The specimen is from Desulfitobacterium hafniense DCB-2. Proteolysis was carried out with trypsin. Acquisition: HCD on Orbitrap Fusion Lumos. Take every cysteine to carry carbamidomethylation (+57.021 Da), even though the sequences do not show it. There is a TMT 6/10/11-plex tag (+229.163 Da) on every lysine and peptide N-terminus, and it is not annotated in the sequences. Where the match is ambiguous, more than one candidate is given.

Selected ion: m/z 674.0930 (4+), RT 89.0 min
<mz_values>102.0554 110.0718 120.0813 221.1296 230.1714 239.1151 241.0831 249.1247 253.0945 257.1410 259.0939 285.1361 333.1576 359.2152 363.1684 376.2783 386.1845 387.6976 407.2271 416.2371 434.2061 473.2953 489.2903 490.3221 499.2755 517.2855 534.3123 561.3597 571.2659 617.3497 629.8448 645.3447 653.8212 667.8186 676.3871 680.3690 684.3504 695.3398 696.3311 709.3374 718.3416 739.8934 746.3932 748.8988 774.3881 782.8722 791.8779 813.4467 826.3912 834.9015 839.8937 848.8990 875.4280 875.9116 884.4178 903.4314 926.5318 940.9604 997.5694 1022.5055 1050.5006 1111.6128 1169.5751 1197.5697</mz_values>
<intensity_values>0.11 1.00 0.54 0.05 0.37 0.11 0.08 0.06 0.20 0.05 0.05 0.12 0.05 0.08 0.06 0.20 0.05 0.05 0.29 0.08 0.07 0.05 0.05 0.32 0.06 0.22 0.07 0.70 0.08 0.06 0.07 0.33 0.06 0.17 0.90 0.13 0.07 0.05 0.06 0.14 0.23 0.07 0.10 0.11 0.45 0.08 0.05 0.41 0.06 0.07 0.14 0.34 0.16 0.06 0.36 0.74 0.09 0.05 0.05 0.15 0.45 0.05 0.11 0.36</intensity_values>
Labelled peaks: 376.2783 = y1 +K; 490.3221 = y2 +N; 561.3597 = y3 +A; 676.3871 = y4 +D; 813.4467 = y5 +H; 407.2271 = y5(2+); 926.5318 = y6 +L; 997.5694 = y7 +A; 1111.6128 = y8 +N; 629.8448 = y9(2+) +F; 680.3690 = y10(2+) +T; 748.8988 = y11(2+) +H; 359.2152 = b1 +E; 416.2371 = b2 +G; 517.2855 = b3 +T; 645.3447 = b4 +Q; 774.3881 = b5 +E; 903.4314 = b6 +E; 1050.5006 = b7 +F; 1197.5697 = b8 +F; 667.8186 = b9(2+) +H; 718.3416 = b10(2+) +T; 791.8779 = b11(2+) +F; 848.8990 = b12(2+) +N; 884.4178 = b13(2+) +A; 940.9604 = b14(2+) +L; 473.2953 = y2-17; 739.8934 = y11-18(2+); 499.2755 = b3-18; 709.3374 = b10-18(2+); 782.8722 = b11-18(2+); 839.8937 = b12-18(2+); 875.9116 = b13-17(2+); 489.2903 = a3; 617.3497 = a4; 746.3932 = a5; 1022.5055 = a7; 1169.5751 = a8; 221.1296 = int. TF-28; 239.1151 = int. HT; 241.0831 = int. EE-18; 249.1247 = int. TF; 253.0945 = int. HD; 257.1410 = int. FH-28; 259.0939 = int. EE; 285.1361 = int. FH; 333.1576 = int. FNA; 363.1684 = int. TFN; 386.1845 = int. FHT; 434.2061 = int. TFNA; 102.0554 = imm(E); 110.0718 = imm(H); 120.0813 = imm(F); 230.1714 = whole tag
Peptide call: EGTQEEFFHTFNALHDANK (confidence 0.99)
Elemental formula: C115[13C]8H179N29[15N]2O37
Matched intensity: 94%
Source protein: Chromosomal replication initiator protein DnaA (dnaA, B8FXW6)
Position in protein: 224-242
Order not fixed by the main ion series: none